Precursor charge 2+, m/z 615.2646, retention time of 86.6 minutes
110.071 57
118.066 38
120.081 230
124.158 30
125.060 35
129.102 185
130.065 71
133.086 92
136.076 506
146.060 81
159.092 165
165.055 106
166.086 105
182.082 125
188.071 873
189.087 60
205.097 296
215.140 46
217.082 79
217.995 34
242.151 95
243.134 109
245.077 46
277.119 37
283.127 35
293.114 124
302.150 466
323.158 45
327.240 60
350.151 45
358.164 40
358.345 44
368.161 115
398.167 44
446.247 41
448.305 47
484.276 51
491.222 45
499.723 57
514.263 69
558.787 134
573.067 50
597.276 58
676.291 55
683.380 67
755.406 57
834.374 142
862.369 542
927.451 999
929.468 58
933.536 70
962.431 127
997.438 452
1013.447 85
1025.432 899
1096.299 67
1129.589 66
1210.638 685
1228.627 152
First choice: SEERSSWYW (0.99)
Theoretical neutral mass: 1228.5149 Da; Precursor mass error: -0.2 ppm; Bonds covered: 4 of 8; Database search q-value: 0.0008; Source protein: Adapter molecule crk (CRK, P46108); Position in protein: 7-15; Taxon: Homo sapiens; Order not fixed by the main ion series: S1-E2, E3-S6
Fragment matches:
| m/z | ion |
|---|---|
| 136.076 | Y immonium |
| 159.092 | W immonium |
| 189.087 | a_2 |
| 205.097 | y_1 |
| 217.082 | b_2 |
| 350.151 | y_2-H2O |
| 368.161 | y_2 |
| 676.291 | b_6 |
| 834.374 | a_7 |
| 862.369 | b_7 |
| 997.438 | a_8 |
| 1013.447 | y_7 |
| 1025.432 | b_8 |

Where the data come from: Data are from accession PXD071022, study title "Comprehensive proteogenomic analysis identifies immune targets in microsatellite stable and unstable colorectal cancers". The biological material was derived from Homo sapiens. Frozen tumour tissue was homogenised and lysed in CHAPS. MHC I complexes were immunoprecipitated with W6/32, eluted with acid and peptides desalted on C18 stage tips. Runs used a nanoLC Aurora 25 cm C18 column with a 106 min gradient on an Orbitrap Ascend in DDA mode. The sample: material: primary tumor tissue (sigmoid colon); clinical group: colon adenocarcinoma; extract: HLA class I peptides (W6/32 immunoprecipitation). Prep note: protease digestion skipped. Which instrument? Orbitrap Ascend.